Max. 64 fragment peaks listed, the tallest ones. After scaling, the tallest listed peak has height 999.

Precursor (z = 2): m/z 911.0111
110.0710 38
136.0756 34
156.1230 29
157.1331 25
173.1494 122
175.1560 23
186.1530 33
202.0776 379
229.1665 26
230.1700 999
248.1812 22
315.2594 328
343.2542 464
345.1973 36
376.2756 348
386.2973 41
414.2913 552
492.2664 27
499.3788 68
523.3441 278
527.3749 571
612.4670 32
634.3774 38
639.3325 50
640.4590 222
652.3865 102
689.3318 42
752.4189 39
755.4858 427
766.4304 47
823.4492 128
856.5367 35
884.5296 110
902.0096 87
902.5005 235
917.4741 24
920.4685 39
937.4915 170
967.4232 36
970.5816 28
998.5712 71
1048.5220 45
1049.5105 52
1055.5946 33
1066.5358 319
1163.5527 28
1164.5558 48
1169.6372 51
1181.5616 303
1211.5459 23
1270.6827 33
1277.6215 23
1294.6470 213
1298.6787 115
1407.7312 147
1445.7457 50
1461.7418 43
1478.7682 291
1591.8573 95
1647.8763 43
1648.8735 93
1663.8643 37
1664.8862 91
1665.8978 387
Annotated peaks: 230.1700 [intact tag] | 527.3749 [b(3)] | 414.2913 [b(2)] | 343.2542 [b(1)] | 755.4858 [b(5)] | 376.2756 [y(1)] | 315.2594 [a(1)] | 1066.5358 [y(7)] | 1181.5616 [y(8)] | 1478.7682 [y(11)] | 523.3441 [y(2)] | 902.5005 [parent-NH3²⁺] | 640.4590 [b(4)] | 1294.6470 [y(9)] | 937.4915 [y(6)] | 1407.7312 [y(10)] | 823.4492 [y(5)] | 1298.6787 [b(10)] | 884.5296 [b(6)] | 652.3865 [y(3)] | 902.0096 [parent-H2O²⁺] | 998.5712 [b(7)] | 499.3788 [a(3)] | 1049.5105 [y(7)-NH3] | 1169.6372 [b(9)] | 1445.7457 [b(11)] | 766.4304 [y(4)] | 1048.5220 [y(7)-H2O] | 1461.7418 [y(11)-NH3] | 386.2973 [a(2)] | 920.4685 [y(6)-NH3] | 634.3774 [y(3)-H2O] | 856.5367 [a(6)] | 1270.6827 [a(10)] | 1055.5946 [b(8)] | 612.4670 [a(4)] | 970.5816 [a(7)] | 1163.5527 [y(8)-H2O] | 1277.6215 [y(9)-NH3]
Possible identities:
* (tmt)-IALIDENGNEFK(tmt) [firm, 99%]
PTMs: a TMT 6/10/11-plex tag on the N-terminus and a TMT 6/10/11-plex tag on K12; Elemental formula: C76[13C]8H135N17[15N]2O25; Monoisotopic mass: 1820.0086 Da; Precursor mass error: -0.5 ppm; Intensity explained: 80%; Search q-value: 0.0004; Precursor neutral mass: 1820.008 Da; Order not fixed by the main ion series: none

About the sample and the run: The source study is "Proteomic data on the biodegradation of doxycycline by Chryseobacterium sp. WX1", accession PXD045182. Source organism: Chryseobacterium sp. P567. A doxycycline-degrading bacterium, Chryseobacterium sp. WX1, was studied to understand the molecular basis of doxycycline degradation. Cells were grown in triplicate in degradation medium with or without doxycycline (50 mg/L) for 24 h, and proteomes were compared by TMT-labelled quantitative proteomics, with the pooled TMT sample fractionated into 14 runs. Sample conditions: strain: WX1; material: cells; time: 24 h; medium: doxycycline degradation medium. The peptides come from proteins digested with trypsin. Peptides were fragmented with HCD and the spectra were recorded on Orbitrap Exploris 480.